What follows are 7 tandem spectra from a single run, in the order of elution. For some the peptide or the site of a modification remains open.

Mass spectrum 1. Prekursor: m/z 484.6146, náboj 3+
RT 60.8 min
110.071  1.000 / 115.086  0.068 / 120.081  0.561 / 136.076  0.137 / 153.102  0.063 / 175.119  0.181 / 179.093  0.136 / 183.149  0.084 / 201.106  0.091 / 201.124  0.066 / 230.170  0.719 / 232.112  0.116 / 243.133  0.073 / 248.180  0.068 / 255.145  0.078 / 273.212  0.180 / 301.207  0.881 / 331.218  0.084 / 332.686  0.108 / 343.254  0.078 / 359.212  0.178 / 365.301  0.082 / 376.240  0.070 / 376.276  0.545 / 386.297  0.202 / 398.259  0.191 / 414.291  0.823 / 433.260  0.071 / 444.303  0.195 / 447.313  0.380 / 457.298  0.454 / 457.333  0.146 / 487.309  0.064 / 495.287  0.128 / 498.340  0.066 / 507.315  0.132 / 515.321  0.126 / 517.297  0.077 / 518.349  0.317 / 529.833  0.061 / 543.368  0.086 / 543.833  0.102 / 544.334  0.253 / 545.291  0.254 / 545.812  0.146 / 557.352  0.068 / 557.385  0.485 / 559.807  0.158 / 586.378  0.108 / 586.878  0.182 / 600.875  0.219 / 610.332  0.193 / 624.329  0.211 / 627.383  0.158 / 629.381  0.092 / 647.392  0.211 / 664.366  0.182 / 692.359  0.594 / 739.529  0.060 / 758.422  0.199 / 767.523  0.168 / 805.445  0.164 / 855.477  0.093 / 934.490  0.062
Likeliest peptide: (tmt)-EWFLEAAK(tmt) - 0.99
Annotated peaks: imm. F at 120.081, cleaved tag at 230.170, a1 at 331.218, b1 at 359.212, y1 at 376.276, y2 at 447.313, a2 at 517.297, y3 at 518.349, b2 at 545.291, y4-18 at 629.381, y4 at 647.392, a3 at 664.366, b3 at 692.359, b4 at 805.445, b5 at 934.490

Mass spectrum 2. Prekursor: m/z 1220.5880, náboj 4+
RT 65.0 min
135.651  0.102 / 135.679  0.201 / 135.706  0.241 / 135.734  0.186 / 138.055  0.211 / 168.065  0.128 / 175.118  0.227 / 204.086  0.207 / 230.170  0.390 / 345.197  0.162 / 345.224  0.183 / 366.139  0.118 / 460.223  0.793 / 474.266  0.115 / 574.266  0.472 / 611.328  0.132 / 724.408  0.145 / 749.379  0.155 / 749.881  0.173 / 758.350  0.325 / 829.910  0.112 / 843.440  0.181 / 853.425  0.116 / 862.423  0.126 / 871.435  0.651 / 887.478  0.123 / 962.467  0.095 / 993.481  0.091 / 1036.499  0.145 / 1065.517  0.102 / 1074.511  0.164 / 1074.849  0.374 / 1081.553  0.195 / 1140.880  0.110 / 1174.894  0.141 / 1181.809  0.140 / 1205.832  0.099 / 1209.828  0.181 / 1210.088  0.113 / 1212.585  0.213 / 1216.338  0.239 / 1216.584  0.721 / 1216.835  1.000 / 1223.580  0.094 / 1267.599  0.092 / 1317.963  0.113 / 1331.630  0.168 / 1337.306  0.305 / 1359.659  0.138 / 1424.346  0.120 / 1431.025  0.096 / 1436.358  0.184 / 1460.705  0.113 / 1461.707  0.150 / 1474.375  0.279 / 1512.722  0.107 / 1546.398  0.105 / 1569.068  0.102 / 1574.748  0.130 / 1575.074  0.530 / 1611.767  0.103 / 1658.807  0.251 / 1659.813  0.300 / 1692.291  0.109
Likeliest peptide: (tmt)-DDNPSLPPFERPEAEAMC(cam)TSFK(tmt)ENPTTFMGHYLHEVAR - 0.99
Annotated peaks: y1 at 175.118, cleaved tag at 230.170, b1 at 345.197, y3 at 345.224, b2 at 460.223, y4 at 474.266, b3 at 574.266, y5 at 611.328, y6 at 724.408, b11^2 at 749.379, b11^2 isotope at 749.881, b5 at 758.350, y14^2 at 829.910, a6 at 843.440, b6-18 at 853.425, b13^2 at 862.423, b6 at 871.435, y7 at 887.478, b15^2 at 962.467, b22^3 at 993.481, b23^3 at 1036.499, b24^3 at 1074.511, b24^3 isotope at 1074.849, y9 at 1081.553, y10 at 1212.585, parent-17^4 at 1216.338, parent-17^4 isotope at 1216.584, parent-17^4 2nd isotope at 1216.835, b31^3 at 1331.630, y11 at 1359.659, y12 at 1460.705, y12 isotope at 1461.707, b37^3 at 1569.068, y14 at 1658.807, y14 isotope at 1659.813

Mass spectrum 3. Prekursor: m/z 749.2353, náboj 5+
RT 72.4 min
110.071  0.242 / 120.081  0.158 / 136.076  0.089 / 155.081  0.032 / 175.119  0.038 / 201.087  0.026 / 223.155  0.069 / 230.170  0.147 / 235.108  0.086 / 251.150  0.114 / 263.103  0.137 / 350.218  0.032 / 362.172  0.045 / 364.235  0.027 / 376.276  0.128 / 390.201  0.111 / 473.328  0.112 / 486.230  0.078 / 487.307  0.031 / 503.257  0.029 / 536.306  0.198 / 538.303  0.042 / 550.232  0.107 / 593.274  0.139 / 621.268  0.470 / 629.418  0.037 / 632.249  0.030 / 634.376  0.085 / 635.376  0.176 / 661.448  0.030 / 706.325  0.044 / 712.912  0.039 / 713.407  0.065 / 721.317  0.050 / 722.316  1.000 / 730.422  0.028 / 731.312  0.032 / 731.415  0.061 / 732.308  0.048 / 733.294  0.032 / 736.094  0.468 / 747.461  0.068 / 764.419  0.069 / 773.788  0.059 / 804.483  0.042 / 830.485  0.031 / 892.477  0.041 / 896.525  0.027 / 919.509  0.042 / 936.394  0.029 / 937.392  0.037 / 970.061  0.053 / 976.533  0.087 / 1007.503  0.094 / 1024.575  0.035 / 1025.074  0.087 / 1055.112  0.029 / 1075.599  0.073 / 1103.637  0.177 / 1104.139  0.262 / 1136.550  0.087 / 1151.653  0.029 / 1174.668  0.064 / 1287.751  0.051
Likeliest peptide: (tmt)-AVSFIGNGVVIHLPGLFEEAEK(tmt)NEK(tmt)K(tmt) - 0.90
Annotated peaks: imm. H at 110.071, imm. F at 120.081, cleaved tag at 230.170, internal VIH at 350.218, internal IHL at 364.235, y1 at 376.276, internal LFE at 390.201, b3 at 487.307, b4 at 634.376, y13^3 at 736.094, b5 at 747.461, y14^3 at 773.788, b6 at 804.483, y9^2 at 896.525, y10^2 at 970.061, y12^2 at 1055.112, y13^2 at 1103.637, y13^2 isotope at 1104.139

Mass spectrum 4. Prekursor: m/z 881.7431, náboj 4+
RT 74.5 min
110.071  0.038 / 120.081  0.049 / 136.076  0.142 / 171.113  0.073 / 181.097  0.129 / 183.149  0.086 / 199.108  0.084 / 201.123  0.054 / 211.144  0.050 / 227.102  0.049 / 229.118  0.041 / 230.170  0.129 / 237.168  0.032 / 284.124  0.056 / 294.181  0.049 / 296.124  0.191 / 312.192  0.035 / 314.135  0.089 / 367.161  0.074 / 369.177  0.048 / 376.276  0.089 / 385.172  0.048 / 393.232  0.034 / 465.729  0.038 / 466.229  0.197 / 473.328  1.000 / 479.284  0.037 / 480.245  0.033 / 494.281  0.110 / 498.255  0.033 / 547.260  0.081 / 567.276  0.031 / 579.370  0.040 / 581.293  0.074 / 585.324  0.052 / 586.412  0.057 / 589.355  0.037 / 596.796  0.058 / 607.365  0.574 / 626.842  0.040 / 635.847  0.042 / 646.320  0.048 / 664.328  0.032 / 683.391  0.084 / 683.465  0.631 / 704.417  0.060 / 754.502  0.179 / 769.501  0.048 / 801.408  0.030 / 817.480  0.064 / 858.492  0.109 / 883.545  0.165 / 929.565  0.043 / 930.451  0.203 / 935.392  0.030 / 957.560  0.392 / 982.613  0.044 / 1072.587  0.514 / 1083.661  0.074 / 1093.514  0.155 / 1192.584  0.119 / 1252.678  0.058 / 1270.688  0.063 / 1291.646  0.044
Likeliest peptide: (tmt)-YTLPPGVDPTLVSSSLSPEGTLTVEAPLPK(tmt) - 0.99
Annotated peaks: imm. Y at 136.076, internal PT-28 at 171.113, internal PT-18 at 181.097, internal LP-28 at 183.149, internal PT at 199.108, internal SL at 201.123, internal LP at 211.144, internal PE at 227.102, internal VE at 229.118, cleaved tag at 230.170, y2^2 at 237.168, internal PEG at 284.124, internal TLP-18 at 294.181, internal DPT-18 at 296.124, internal TLP at 312.192, internal DPT at 314.135, internal PGVD at 369.177, y1 at 376.276, internal PEGT at 385.172, b1 at 393.232, internal PPGVD at 466.229, y2 at 473.328, b2 at 494.281, internal PEGTL at 498.255, internal PGVDPT at 567.276, a3 at 579.370, internal PTLVSS at 585.324, y3 at 586.412, b3-18 at 589.355, b3 at 607.365, y4 at 683.465, b4 at 704.417, y5 at 754.502, b6 at 858.492, y6 at 883.545, a7 at 929.565, b7 at 957.560, y7 at 982.613, b8 at 1072.587, y8 at 1083.661, b10-18 at 1252.678, b10 at 1270.688

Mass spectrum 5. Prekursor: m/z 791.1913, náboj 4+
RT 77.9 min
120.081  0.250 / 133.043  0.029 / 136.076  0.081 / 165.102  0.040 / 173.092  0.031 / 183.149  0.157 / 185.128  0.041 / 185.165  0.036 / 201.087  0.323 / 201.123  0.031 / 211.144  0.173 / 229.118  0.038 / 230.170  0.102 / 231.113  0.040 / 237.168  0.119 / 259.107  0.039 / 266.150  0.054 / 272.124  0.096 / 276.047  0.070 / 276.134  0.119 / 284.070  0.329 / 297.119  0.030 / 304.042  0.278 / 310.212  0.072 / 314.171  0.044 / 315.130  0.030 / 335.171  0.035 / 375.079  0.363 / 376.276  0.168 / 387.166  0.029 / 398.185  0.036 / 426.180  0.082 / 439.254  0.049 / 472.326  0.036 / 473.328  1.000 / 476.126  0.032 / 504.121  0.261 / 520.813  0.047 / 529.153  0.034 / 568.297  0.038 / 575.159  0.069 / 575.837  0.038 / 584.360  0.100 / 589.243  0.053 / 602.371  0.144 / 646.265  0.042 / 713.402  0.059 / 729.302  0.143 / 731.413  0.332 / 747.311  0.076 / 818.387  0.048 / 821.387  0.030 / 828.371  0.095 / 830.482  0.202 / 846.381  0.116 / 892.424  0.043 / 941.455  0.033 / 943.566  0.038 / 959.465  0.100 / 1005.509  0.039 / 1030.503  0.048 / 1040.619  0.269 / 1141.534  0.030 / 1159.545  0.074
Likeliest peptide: (tmt)-EEAFDAIC(cam)QLIAGK(tmt)EPANIGVTK(tmt) - 0.60
Annotated peaks: imm. F at 120.081, imm. C(cam) at 133.043, cleaved tag at 230.170, y1 at 376.276, b5 at 821.387, b6 at 892.424, b7 at 1005.509

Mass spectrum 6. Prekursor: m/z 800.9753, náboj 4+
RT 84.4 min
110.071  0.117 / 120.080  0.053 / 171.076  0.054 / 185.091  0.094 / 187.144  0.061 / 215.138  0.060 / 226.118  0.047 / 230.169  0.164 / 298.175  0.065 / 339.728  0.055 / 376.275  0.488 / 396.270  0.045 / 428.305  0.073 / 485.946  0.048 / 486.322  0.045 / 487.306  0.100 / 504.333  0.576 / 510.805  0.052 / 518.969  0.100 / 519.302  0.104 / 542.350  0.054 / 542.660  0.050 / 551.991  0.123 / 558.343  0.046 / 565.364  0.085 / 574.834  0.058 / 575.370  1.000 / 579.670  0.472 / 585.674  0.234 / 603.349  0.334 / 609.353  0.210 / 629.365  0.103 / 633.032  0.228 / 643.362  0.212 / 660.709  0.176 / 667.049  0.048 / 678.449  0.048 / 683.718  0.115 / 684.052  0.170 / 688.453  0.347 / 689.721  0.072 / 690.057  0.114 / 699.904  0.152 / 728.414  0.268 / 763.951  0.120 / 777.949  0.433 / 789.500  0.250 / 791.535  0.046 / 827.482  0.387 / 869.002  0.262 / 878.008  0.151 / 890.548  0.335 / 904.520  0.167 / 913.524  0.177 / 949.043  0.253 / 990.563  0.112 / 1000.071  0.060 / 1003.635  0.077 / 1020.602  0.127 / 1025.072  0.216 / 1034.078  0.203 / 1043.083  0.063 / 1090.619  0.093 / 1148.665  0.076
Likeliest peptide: (tmt)-VVHLLNDQHLGVVTAATSLITTLAQK(tmt) - 0.99
Annotated peaks: imm. H at 110.071, internal IT-28 at 187.144, internal IT at 215.138, cleaved tag at 230.169, b4^2 at 339.728, y1 at 376.275, b5^2 at 396.270, b2 at 428.305, b11^3 at 485.946, y2-18 at 486.322, y2-17 at 487.306, y2 at 504.333, b7^2 at 510.805, b12^3 at 518.969, b12^3 isotope at 519.302, b13^3 at 551.991, y3-17 at 558.343, b3 at 565.364, b8^2 at 574.834, y3 at 575.370, b14^3 at 585.674, b15^3 at 609.353, b16^3 at 633.032, b9^2 at 643.362, b4 at 678.449, y4 at 688.453, b10^2 at 699.904, b11^2 at 728.414, b12^2 at 777.949, y5 at 789.500, b5 at 791.535, b13^2 at 827.482, b14-18^2 at 869.002, b14^2 at 878.008, y6 at 890.548, b15-18^2 at 904.520, b15^2 at 913.524, b16^2 at 949.043, b17-18^2 at 990.563, y7 at 1003.635, b7 at 1020.602, b18-18^2 at 1034.078, b18^2 at 1043.083, b19-18^2 at 1090.619, b8 at 1148.665

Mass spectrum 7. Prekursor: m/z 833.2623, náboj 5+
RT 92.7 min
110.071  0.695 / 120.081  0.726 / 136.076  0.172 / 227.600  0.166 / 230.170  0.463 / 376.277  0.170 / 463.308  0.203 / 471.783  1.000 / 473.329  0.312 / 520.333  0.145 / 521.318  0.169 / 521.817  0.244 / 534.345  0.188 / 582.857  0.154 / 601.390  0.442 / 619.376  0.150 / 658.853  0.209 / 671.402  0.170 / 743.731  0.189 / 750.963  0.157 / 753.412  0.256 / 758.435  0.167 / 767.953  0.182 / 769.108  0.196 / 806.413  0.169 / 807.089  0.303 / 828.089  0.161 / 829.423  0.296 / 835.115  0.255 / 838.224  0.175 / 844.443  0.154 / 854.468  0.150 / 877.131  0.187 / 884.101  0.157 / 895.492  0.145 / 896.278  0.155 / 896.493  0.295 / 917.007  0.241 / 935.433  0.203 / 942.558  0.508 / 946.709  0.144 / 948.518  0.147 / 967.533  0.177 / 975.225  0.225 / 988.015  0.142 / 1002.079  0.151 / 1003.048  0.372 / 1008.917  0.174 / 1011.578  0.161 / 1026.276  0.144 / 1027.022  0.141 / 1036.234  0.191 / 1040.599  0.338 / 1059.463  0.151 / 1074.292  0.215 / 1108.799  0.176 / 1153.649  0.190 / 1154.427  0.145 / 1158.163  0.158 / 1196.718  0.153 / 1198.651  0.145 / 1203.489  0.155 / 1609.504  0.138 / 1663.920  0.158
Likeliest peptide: (tmt)-YGTPEELK(tmt)ELVDTAHSMGIVVLLDVVHSHASK(tmt) - 0.90
Annotated peaks: imm. H at 110.071, imm. Y at 136.076, cleaved tag at 230.170, y1 at 376.277, y2 at 463.308, y3 at 534.345, y4 at 671.402, b16^3 at 743.731, b9^2 at 753.412, y5 at 758.435, b18^3 at 806.413, b20^3 at 877.131, y6 at 895.492, b12^2 at 917.007, b13^2 at 967.533, y17-18^2 at 1002.079, b14^2 at 1003.048

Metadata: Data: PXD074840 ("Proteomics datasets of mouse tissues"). Source species: Mus musculus. Peptides were produced with trypsin as the protease. Instrument used: Orbitrap Exploris 240. Fragmentation used: HCD.